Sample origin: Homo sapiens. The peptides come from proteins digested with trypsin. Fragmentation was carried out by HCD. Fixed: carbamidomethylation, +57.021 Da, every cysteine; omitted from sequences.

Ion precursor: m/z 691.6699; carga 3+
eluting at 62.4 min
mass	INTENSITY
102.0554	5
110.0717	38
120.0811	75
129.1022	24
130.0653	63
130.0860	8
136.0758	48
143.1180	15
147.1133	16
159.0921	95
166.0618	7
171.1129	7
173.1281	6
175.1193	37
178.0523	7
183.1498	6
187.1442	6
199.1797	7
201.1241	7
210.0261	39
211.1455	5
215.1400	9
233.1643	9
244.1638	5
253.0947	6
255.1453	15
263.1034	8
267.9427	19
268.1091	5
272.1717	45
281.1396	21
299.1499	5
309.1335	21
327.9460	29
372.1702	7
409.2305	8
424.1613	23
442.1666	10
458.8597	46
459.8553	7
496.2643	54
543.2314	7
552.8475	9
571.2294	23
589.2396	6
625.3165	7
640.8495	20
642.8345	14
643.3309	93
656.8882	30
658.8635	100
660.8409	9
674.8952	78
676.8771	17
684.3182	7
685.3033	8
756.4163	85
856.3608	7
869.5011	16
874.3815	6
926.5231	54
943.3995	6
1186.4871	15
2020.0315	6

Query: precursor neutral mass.
The m/z less the proton mass (1.00728), all multiplied by 3, is 2071.988 Da.

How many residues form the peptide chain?
It contains 17 residues.

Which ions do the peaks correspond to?
ion	m/z
imm. H	110.07
imm. F	120.08
int(LG-CO)	143.12
imm. W	159.09
int(LG)	171.11
y1	175.12
int(HD)	253.09
y2-NH3	255.15
int(DF)	263.10
y2	272.17
a2	299.15
b2-H2O	309.13
int(FSH)	372.17
y3	409.23
b3-H2O	424.16
y4	496.26
b4-H2O	571.23
b4	589.24
y5-H2O	625.32
y5	643.33
b5-H2O	684.32
y6	756.42
b7-H2O	856.36
y7	869.50
b7	874.38
y8	926.52
b8-H2O	943.40
b10-H2O	1186.49

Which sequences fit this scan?
[Acetyl]-FHDFLGDSWGILFSHPR
Match confidence: almost certain, 99%
Could also be: nothing close